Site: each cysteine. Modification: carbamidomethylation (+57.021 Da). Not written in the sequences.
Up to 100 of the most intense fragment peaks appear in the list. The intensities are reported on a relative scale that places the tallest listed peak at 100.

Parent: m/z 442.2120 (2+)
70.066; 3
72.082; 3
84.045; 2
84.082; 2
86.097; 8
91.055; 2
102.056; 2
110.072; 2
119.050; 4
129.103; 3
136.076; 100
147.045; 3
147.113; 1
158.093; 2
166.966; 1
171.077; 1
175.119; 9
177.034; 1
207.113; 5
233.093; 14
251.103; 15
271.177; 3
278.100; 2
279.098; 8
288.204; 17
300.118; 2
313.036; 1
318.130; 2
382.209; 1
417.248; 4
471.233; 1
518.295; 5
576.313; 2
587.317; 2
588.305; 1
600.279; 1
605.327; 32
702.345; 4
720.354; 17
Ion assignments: {"175.119": "y1", "288.204": "y2", "417.248": "y3", "518.295": "y4", "605.327": "y5", "720.354": "y6", "279.098": "b2", "158.093": "y1-NH3", "271.177": "y2-NH3", "587.317": "y5-H2O", "588.305": "y5-NH3", "702.345": "y6-H2O", "251.103": "a2", "300.118": "int(STE-H2O)", "318.130": "int(STE)", "84.045": "imm. E-H2O", "86.097": "imm. L/I", "102.056": "imm. E", "136.076": "imm. Y"}
Peptide matches: {"YDSTEIR": 0.99}
Modifications: none; Chemical formula: C37H58N10O15; Matched intensity: 81%; Backbone bonds with an ion: 6 of 6; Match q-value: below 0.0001; Protein: Ubiquitin carboxyl-terminal hydrolase (FUG_LOCUS331750, A0A4E9E9R6); Protein positions: 217-223

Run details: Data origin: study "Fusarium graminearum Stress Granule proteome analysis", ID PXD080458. The sample was prepared from Fusarium graminearum. Experimental condition: extract: stress granule-enriched fraction. The digesting enzyme was trypsin. Instrument used: Q Exactive.